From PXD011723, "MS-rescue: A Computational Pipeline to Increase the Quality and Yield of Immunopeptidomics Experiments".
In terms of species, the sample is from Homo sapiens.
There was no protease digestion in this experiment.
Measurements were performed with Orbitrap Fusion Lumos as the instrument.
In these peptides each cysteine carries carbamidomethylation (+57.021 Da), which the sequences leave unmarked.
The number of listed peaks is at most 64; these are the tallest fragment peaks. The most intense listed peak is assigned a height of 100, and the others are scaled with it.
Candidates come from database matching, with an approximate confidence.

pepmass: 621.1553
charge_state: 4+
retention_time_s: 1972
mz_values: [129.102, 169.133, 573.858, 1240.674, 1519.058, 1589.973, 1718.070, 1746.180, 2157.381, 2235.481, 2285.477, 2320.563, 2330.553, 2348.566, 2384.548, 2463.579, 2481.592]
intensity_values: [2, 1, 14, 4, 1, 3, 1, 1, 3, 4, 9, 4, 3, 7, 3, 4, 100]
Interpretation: PVKKLVVKGGKKKKQVLKFTLD (fairly confident)
Modified residues: none
Formula: C117H209N31O27
Share of listed intensity explained: 85%
Bond coverage: 9 of 21
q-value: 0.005
Protein: Large ribosomal subunit protein eL22 (RPL22, P35268)
Annotation: a2+ 169.133 | b14+ 1519.058 | y14+ 1589.973 | y15+ 1718.070 | b16+ 1746.180 | y19+ 2157.381 | b20+ 2235.481 | y20+ 2285.477 | a21+ 2320.563 | b21-H2O+ 2330.553 | b21+ 2348.566 | y21+ 2384.548 | p+ 2481.592